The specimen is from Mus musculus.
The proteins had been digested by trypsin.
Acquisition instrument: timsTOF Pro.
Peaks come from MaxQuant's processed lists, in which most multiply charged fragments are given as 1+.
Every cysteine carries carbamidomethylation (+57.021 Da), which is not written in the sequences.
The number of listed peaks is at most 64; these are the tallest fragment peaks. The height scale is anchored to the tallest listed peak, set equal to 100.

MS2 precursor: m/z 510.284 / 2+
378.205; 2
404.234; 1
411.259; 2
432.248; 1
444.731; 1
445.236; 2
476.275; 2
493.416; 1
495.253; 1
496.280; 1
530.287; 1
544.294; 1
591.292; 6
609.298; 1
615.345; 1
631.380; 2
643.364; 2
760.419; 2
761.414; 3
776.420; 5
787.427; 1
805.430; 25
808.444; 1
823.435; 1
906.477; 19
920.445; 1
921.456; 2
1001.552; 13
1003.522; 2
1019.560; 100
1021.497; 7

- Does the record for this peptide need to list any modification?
  Reportable modification: yes; hydroxyisobutyrylation on K3.

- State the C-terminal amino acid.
  That is lysine (K).

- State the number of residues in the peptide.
  The peptide is 8 residues long.

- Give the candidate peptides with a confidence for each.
  * LTK[hydroxyisobutyryl]DVTEK | 90%

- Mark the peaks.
  b3-H2O+ 411.259; y7-H2O++ 444.731; y7-NH3++ 445.236; y4+ 476.275; b4+ 544.294; y5+ 591.292; b5+ 643.364; y6-H2O+ 787.427; y6+ 805.430; y7+ 906.477; precursor+ 1019.560

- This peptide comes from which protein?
  Laminin subunit beta-1 (Lamb1, P02469), residues 1256 to 1263.

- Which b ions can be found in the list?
  b4 and b5.

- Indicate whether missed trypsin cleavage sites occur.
  None.